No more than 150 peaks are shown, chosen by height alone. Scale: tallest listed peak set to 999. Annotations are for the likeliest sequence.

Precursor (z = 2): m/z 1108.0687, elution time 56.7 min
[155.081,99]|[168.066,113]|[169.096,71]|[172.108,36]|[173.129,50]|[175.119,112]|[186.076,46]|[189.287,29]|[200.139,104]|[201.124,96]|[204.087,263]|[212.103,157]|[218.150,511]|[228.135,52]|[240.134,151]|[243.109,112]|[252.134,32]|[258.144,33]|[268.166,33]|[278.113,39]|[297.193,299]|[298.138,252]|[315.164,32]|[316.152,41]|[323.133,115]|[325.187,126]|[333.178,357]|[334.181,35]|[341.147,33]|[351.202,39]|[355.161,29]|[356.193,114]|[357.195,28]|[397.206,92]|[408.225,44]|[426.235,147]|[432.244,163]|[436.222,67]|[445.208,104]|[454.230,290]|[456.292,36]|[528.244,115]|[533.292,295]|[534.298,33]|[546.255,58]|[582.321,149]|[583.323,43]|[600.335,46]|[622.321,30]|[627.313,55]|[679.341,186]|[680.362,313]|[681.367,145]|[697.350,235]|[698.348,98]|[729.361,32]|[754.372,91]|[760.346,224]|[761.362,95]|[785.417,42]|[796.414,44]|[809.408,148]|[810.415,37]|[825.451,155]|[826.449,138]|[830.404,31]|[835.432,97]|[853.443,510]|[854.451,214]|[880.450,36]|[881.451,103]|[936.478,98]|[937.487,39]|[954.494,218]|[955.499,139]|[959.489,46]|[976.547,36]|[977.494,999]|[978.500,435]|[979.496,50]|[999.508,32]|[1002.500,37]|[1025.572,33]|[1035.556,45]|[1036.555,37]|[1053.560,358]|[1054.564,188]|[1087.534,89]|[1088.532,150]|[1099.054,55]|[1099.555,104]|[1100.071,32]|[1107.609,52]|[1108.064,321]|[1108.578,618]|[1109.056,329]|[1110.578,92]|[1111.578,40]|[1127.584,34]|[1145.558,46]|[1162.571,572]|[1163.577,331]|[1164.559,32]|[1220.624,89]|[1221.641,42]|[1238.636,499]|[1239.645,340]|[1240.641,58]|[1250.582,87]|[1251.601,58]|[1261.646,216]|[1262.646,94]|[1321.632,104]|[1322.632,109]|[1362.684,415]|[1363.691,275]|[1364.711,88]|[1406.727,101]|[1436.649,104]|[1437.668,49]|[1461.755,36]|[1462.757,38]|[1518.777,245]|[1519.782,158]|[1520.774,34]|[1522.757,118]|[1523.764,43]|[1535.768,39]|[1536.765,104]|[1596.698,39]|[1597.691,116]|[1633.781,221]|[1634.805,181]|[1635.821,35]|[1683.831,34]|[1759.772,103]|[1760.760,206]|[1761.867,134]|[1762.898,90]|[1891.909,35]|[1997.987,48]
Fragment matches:
218.150,y2
333.178,y3
432.244,y4
533.292,y5
680.362,y6
809.408,y7
880.450,y8
977.494,y9
1162.571,y11
1261.646,y12
1362.684,y13
1461.755,y14
1518.777,y15
881.451,y17++
155.081,b2
212.103,b3
325.187,b4
454.230,b5
582.321,b6
697.350,b7
754.372,b8
853.443,b9
954.494,b10
1053.560,b11
1110.578,b12
1238.636,b13
1406.727,b15
1535.768,b16
1997.987,b20
999.508,b20++
200.139,y2-H2O
201.124,y2-NH3
315.164,y3-H2O
316.152,y3-NH3
959.489,y9-H2O
1087.534,y10-H2O
1088.532,y10-NH3
1145.558,y11-NH3
622.321,y12-H2O++
436.222,b5-H2O
679.341,b7-H2O
835.432,b9-H2O
936.478,b10-H2O
1035.556,b11-H2O
1220.624,b13-H2O
297.193,a4
426.235,a5
825.451,a9
1099.054,precursor-H2O++
1099.555,precursor-NH3++
1108.064,precursor++
169.096,PA internal
240.134,EK-H2O internal
258.144,EK internal
268.166,PGL internal
298.138,PAE internal
397.206,PGLE internal
445.208,PAEF internal
546.255,PAEFT internal
334.181,y3 iso1
534.298,y5 iso1
583.323,b6 iso1
681.367,y6 iso1
698.348,b7 iso1
810.415,y7 iso1
826.449,a9 iso1
854.451,b9 iso1
937.487,b10-H2O iso1
955.499,b10 iso1
978.500,y9 iso1
979.496,y9 iso2
1036.555,b11-H2O iso1
1054.564,b11 iso1
1111.578,b12 iso1
1163.577,y11 iso1
1239.645,b13 iso1
1240.641,b13 iso2
1262.646,y12 iso1
1363.691,y13 iso1
1462.757,y14 iso1
1519.782,y15 iso1
1520.774,y15 iso2
Sequences that fit:
- GPGLEKDGVTVGQPAEFTVDAK, 99%
Mods: none
Molecular formula: C97H155N25O34
Calculated mass: 2214.1168 Da
Intensity explained: 72%
Precursor neutral mass: 2214.123 Da
Order not fixed by the main ion series: G1-P2, A21-K22

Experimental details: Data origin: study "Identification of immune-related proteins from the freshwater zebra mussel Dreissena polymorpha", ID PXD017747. Species: Dreissena polymorpha. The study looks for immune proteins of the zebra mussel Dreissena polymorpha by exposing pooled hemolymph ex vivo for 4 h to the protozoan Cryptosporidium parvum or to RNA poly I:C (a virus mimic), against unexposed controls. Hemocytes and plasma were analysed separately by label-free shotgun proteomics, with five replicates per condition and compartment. Peptides were produced with trypsin as the protease. Acquisition instrument: Q Exactive HF.